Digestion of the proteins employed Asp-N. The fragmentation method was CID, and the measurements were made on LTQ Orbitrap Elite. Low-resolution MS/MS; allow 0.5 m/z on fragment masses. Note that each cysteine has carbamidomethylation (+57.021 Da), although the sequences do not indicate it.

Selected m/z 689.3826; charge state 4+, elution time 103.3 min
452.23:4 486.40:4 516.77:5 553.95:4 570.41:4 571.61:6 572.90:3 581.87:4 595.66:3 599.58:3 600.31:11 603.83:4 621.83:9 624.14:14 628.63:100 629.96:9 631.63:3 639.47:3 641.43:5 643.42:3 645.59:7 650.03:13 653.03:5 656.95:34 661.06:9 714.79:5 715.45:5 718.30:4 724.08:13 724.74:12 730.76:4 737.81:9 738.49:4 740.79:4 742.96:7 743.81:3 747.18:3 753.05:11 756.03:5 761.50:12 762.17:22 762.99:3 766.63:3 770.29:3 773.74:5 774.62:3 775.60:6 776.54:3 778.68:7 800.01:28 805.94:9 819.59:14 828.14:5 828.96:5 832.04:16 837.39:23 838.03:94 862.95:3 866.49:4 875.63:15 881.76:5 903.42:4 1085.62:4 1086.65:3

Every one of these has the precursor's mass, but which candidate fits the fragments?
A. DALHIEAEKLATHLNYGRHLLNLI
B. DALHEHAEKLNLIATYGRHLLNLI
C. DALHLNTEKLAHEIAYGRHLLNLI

Candidate B.

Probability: 0.99
Peak labels: y10 2+ = 600.31, y17 3+ = 661.06, y14 2+ = 805.94, b11 2+ = 629.96, b8 = 903.42